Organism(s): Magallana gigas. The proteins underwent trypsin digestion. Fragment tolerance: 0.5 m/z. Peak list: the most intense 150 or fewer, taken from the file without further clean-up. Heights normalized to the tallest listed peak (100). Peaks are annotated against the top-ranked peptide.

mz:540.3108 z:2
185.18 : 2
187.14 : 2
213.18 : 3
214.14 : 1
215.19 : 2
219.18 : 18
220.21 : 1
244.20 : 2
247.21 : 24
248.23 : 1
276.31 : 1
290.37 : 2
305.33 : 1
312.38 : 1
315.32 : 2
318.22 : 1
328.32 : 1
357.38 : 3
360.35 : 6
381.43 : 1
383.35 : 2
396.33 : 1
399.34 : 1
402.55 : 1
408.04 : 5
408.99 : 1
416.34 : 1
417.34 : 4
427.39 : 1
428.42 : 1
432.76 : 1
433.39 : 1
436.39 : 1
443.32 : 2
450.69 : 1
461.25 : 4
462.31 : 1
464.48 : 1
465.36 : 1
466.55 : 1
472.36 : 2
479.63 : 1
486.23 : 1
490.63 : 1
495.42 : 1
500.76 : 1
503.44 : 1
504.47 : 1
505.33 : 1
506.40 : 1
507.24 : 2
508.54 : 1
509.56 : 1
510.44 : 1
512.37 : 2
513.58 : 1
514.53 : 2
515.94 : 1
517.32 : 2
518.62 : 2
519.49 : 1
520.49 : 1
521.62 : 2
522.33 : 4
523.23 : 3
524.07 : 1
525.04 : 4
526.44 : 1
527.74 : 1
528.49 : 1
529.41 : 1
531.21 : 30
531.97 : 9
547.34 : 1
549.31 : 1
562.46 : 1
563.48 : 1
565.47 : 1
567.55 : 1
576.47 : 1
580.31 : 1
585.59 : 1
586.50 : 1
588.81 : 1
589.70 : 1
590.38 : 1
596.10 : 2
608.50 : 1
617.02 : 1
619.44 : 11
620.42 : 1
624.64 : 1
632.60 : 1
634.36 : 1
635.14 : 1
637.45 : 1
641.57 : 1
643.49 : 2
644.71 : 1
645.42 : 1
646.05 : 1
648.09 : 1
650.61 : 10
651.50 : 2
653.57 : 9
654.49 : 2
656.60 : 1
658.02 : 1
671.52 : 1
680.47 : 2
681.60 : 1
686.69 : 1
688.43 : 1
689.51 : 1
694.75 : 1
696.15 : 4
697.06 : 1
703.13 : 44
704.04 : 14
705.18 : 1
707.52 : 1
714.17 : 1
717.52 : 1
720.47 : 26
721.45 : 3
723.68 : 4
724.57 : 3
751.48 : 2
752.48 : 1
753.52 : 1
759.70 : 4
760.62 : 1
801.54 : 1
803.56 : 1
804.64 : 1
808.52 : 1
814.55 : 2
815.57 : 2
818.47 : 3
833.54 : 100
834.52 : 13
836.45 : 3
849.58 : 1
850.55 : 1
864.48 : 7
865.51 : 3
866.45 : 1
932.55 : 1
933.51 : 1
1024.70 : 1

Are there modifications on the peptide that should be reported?
The answer is no.

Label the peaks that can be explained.
244.20 is y2 +PK | 357.38 is y3 +L | 472.36 is y4 +D | 619.44 is y5 +F | 720.47 is y6 +T | 833.54 is y7 +L | 417.34 is y7²⁺ | 247.21 is b2 +FV | 360.35 is b3 +L | 461.25 is b4 +T | 836.45 is b7 +FDL | 443.32 is b4-H2O | 818.47 is b7-H2O | 219.18 is a2 | 531.21 is precursor-H2O²⁺ | 462.31 is b4 isotope | 620.42 is y5 isotope | 721.45 is y6 isotope | 834.52 is y7 isotope

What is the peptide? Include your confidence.
FVLTFDLPK [very high, 99%]

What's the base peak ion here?
The ion y7 gives the peak at m/z 833.54; it corresponds to the last 7 residues (LTFDLPK), charge 1+.

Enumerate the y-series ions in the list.
y2, y3, y4, y5, y6 and y7.